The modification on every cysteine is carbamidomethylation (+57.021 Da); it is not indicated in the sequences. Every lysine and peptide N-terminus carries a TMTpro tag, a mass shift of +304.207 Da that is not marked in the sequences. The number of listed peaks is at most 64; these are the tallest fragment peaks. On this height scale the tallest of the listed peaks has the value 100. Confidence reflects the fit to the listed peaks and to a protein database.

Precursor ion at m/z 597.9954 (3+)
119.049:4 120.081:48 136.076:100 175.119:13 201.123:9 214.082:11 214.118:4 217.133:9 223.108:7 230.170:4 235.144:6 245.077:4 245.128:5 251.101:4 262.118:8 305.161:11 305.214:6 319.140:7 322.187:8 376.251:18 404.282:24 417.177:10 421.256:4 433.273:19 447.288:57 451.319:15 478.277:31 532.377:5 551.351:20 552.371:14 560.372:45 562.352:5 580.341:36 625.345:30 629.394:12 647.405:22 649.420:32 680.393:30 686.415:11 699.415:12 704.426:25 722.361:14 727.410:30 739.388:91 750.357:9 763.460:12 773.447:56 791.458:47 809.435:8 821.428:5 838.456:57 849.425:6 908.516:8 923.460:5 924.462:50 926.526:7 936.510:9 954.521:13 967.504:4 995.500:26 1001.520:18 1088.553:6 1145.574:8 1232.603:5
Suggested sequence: AALSGSYVNFGVFR (99%)
Elemental formula: C77[13C]7H127N19[15N]2O22
Precursor mass error: +0.2 ppm
Intensity explained: 67%
Bonds covered: 13 of 13
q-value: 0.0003
Taxon: Rattus norvegicus
Residues the ladder does not order: none
Ions assigned:
- y1 +R, 175.119
- y2 +F, 322.187
- y3 +V, 421.256
- y4 +G, 478.277
- y5 +F, 625.345
- y6 +N, 739.388
- y7 +V, 838.456
- y8 +Y, 1001.520
- y9 +S, 1088.553
- y10 +G, 1145.574
- y11 +S, 1232.603
- b1 +A, 376.251
- b2 +A, 447.288
- b3 +L, 560.372
- b4 +S, 647.405
- b5 +G, 704.426
- b6 +S, 791.458
- b7 +Y, 954.521
- y2-NH3, 305.161
- y6-NH3, 722.361
- y7-NH3, 821.428
- b4-H2O, 629.394
- b5-H2O, 686.415
- b6-H2O, 773.447
- b7-H2O, 936.510
- a3, 532.377
- a6, 763.460
- a7, 926.526
- internal-LS, 201.123
- internal-VN, 214.118
- internal-SY-CO, 223.108
- internal-SY, 251.101
- internal-NF, 262.118
- internal-NFG, 319.140
- immonium F, 120.081
- immonium Y, 136.076
- tag ion, 305.214

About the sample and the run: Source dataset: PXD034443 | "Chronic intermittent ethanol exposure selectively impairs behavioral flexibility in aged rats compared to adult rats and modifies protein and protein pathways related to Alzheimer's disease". Sampled organism(s): Rattus norvegicus. Experimental condition: material: hippocampus; time: aged (70 weeks old at start); tmt mix: ethanol gavage and water gavage rats; fraction: 18. Digestion was done with trypsin. Which instrument? Q Exactive HF.